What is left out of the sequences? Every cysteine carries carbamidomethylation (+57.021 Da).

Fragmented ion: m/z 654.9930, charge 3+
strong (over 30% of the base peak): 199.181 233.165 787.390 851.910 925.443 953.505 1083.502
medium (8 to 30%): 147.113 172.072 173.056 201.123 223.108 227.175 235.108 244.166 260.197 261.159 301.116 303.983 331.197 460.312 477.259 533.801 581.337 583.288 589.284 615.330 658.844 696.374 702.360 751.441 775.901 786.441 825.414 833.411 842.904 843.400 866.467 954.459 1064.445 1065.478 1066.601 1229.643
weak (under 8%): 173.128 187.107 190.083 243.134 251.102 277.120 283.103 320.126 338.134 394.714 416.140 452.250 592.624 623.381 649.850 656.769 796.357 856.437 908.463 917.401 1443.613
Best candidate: LFECDRDQLYYSLLK
Estimated confidence: very strong
Elemental formula: C89H135N21O27S
Calculated monoisotopic mass: 1961.9557 Da
Share of listed intensity explained: 38%
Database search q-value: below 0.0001
Residues whose order the peaks leave open: C4-D5, R6-Q8, S12-L13
Assignments: 147.113 y1, 233.165 a2, 260.197 y2, 261.159 b2, 460.312 y4, 623.381 y5, 649.850 y10^2, 786.441 y6, 787.390 y12^2, 842.904 y13-H2O^2, 843.400 y13-H2O^2 iso1, 851.910 y13^2, 925.443 y14^2, 1064.445 b8

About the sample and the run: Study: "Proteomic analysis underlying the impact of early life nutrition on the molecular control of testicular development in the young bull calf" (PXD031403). In terms of species, the sample is from Bos taurus. The sample: material: testes parenchyma. For digestion, trypsin was used. Acquisition: HCD on Q Exactive.